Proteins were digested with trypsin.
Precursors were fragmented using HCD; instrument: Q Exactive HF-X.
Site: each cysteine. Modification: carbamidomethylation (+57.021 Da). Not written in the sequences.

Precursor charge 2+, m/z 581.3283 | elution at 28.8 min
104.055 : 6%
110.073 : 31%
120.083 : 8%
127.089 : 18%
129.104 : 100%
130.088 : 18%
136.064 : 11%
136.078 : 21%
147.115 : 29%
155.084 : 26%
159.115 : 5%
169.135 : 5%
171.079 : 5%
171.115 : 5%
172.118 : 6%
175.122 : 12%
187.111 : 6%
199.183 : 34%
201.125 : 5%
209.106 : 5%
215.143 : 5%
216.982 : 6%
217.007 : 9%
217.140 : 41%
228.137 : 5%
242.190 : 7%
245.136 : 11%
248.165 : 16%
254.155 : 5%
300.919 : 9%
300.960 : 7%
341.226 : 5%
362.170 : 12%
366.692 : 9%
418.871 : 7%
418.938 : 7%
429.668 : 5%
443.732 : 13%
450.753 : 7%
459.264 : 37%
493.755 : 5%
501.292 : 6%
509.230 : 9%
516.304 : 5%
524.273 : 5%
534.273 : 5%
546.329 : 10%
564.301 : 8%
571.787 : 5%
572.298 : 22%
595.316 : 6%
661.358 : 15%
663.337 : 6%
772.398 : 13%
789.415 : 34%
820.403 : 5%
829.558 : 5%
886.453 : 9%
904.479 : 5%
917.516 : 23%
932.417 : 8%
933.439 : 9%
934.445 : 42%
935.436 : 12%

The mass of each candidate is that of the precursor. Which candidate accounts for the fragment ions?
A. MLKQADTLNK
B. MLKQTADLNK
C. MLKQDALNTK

C

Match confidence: 99%
What each peak is: {"129.104": "y1-H2O+", "217.140": "a2+", "459.264": "y8++", "789.415": "y7+", "147.115": "y1+", "917.516": "y8+", "130.088": "y1-NH3+", "248.165": "y2+", "661.358": "y6+", "772.398": "y7-NH3+", "245.136": "b2+", "546.329": "y5+", "450.753": "y8-NH3++", "501.292": "b4+", "104.055": "immonium M"}